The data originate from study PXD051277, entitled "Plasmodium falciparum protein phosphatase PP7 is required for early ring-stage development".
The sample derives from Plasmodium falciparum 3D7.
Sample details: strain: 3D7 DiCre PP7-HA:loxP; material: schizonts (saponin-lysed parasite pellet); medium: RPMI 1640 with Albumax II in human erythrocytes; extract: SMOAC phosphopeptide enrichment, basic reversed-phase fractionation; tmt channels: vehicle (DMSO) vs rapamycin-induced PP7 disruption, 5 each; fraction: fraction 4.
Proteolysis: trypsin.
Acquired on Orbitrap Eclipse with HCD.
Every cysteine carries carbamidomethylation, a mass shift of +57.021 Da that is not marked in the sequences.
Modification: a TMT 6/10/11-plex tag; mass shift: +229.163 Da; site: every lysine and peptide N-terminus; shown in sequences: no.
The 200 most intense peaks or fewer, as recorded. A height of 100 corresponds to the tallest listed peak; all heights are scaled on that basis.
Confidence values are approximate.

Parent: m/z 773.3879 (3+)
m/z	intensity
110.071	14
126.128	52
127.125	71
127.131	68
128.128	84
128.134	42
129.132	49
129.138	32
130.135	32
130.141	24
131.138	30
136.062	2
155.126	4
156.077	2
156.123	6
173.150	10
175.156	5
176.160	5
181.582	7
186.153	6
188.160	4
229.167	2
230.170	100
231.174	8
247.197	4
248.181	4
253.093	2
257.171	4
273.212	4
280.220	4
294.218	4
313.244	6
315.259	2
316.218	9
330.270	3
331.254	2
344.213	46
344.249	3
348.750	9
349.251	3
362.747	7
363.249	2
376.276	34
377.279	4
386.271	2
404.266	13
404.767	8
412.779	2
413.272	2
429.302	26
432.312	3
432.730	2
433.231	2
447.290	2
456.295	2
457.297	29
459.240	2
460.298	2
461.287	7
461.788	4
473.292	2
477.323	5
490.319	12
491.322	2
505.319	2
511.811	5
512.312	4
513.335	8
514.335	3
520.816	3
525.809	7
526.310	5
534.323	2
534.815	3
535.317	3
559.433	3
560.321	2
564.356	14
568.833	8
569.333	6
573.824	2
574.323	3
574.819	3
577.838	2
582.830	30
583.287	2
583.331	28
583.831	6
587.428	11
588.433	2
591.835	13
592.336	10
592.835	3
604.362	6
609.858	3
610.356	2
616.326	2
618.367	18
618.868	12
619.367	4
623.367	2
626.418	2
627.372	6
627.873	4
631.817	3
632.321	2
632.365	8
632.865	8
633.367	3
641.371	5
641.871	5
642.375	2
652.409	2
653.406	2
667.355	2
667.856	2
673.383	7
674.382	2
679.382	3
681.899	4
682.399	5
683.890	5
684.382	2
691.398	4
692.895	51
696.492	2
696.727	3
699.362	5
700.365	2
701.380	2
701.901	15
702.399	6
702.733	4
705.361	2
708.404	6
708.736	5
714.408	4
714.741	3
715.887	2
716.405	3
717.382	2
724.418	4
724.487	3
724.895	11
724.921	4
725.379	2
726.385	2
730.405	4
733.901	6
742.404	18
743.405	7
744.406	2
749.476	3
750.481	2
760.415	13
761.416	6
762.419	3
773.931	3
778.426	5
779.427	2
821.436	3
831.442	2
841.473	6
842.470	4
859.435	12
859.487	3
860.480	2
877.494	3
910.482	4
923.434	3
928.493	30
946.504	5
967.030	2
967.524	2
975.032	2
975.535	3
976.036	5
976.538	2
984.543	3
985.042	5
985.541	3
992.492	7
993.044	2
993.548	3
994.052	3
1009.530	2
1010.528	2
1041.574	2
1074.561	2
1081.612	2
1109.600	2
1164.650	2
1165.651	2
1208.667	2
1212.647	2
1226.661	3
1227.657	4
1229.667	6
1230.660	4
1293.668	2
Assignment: KHT[Phospho]NENVVS[Phospho]SNNK
Confidence: tentative, 55%
Also possible: KHT[Phospho]NENVVSS[Phospho]NNK (tentative, 45%)
These differ only in where the modification sits.
From protein: Uncharacterized protein (PF3D7_0704300, A0A143ZVW7) | Protein's organism: Plasmodium falciparum | Observed mass: 2317.142 Da
Identified fragments (top candidate): {"230.17": "intact tag", "128.13": "reporter ion", "127.13": "reporter ion", "127.13": "reporter ion", "126.13": "reporter ion", "129.13": "reporter ion", "128.13": "reporter ion", "376.28": "y(1)", "130.14": "reporter ion", "129.14": "reporter ion", "131.14": "reporter ion", "582.83": "b(6)-H3PO4++", "583.33": "b(6)-H3PO4++ 13C", "130.14": "reporter ion", "110.07": "imm H", "404.27": "b(3)-H3PO4++", "760.42": "y(5)-H3PO4", "490.32": "y(2)", "587.43": "b(1)", "632.37": "b(7)-H3PO4++", "632.87": "b(7)-H3PO4++ 13C", "231.17": "intact tag 13C", "404.77": "b(3)-H3PO4++ 13C", "673.38": "y(4)-H2O", "362.75": "b(2)++", "525.81": "b(5)-H3PO4++", "461.29": "b(4)-H3PO4++", "583.83": "b(6)-H3PO4++ 13C2", "761.42": "y(5)-H3PO4 13C", "604.36": "y(3)", "682.40": "b(8)-H3PO4++ 13C", "526.31": "b(5)-H3PO4++ 13C", "377.28": "y(1) 13C", "691.40": "y(4)", "294.22": "b(1)++", "461.79": "b(4)-H3PO4++ 13C", "681.90": "b(8)-H3PO4++", "859.49": "y(6)-H3PO4", "762.42": "y(5)-H3PO4 13C2", "631.82": "b(6)++", "724.49": "b(2)", "633.37": "b(7)-H3PO4++ 13C2", "559.43": "a(1)", "1165.65": "b(6)-H3PO4 13C", "632.32": "b(6)++ 13C", "363.25": "b(2)++ 13C", "588.43": "b(1) 13C", "674.38": "y(4)-H2O 13C", "491.32": "y(2) 13C", "473.29": "y(2)-NH3", "1164.65": "b(6)-H3PO4", "696.49": "a(2)"}